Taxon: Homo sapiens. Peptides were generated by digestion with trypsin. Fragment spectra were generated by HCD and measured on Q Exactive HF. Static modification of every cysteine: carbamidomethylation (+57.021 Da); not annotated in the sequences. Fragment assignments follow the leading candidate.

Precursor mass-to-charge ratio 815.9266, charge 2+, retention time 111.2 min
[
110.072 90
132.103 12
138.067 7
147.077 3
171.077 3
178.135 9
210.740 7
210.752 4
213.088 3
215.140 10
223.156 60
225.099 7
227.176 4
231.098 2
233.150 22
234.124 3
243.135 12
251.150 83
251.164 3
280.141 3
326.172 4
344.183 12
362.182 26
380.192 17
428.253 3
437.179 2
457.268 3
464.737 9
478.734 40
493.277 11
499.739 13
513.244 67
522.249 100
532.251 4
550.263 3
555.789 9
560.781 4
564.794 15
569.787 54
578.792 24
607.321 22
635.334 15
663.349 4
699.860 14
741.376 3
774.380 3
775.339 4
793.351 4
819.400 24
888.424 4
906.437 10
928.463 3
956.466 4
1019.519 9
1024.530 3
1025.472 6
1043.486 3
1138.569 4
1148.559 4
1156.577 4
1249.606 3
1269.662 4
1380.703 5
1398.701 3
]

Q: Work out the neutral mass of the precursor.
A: The neutral mass is 1629.839 Da, from (m/z − 1.00728) × 2.

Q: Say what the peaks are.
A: y1 +L 132.10, y2 +T 233.15, y9 1024.53, y10 +N 1138.57, y10++ 569.79, y12 +EI 1380.70, b2 +HL 251.15, b3 +E 380.19, b4 +I 493.28, b5 +N 607.32, b7 +PD 819.40, b8 +H 956.47, b8++ 478.73, b9 +S 1043.49, b9++ 522.25, b10 +I 1156.58, b10++ 578.79, b11 +I 1269.66, b11++ 635.33, b12 +E 1398.70, b12++ 699.86, y2-H2O 215.14, y3-H2O 344.18, y4-H2O 457.27, y10-H2O++ 560.78, b3-H2O 362.18, b9-H2O 1025.47, b9-H2O++ 513.24, b13-H2O++ 741.38, a2 223.16, a8 928.46, PD internal 213.09, HS internal 225.10, II internal 227.18, ET internal 231.10, LE internal 243.14, PDHS internal 437.18, PDHSI internal 550.26, PDHSII internal 663.35, immonium H 110.07

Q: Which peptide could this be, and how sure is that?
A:
1. HLEINPDHSIIETL: 0.99

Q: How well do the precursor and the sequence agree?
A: Theoretical m/z 815.9254; mass error +1.5 ppm.

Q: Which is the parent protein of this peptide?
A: Heat shock protein HSP 90-alpha (HSP90AA1, P07900), residues 633 to 646.

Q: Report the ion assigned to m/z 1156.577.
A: At m/z 1156.577: b10, corresponding to the first 10 residues (HLEINPDHSI), charge 1+.